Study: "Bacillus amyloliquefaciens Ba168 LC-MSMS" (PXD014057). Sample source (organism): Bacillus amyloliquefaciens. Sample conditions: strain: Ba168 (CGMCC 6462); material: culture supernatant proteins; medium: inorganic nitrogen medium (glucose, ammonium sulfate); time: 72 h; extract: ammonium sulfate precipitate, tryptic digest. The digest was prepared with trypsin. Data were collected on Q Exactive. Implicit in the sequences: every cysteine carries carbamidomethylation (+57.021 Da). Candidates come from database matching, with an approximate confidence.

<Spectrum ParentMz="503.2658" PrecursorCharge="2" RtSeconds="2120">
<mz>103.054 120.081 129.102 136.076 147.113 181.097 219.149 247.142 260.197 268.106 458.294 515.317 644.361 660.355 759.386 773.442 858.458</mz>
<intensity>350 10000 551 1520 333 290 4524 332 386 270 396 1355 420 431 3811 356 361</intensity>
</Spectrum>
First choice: FVDEGPTLK (99%)
Mods: none
Calculated mass: 1004.5179 Da
Explained intensity: 87%
Backbone bonds with an ion: 7 of 8
Protein match: Large ribosomal subunit protein uL22 (rplV, F5HRJ6)
Position in protein: 75-83
Organism: Bacillus amyloliquefaciens
Cleavage: one end was not made by the enzyme
Order not fixed by the main ion series: P6-T7
Identified fragments: {"y1": 147.113, "y2": 260.197, "y4": 458.294, "y5": 515.317, "y6": 644.361, "y7": 759.386, "y8": 858.458, "b2": 247.142, "y1-H2O": 129.102, "a2": 219.149, "immonium F": 120.081}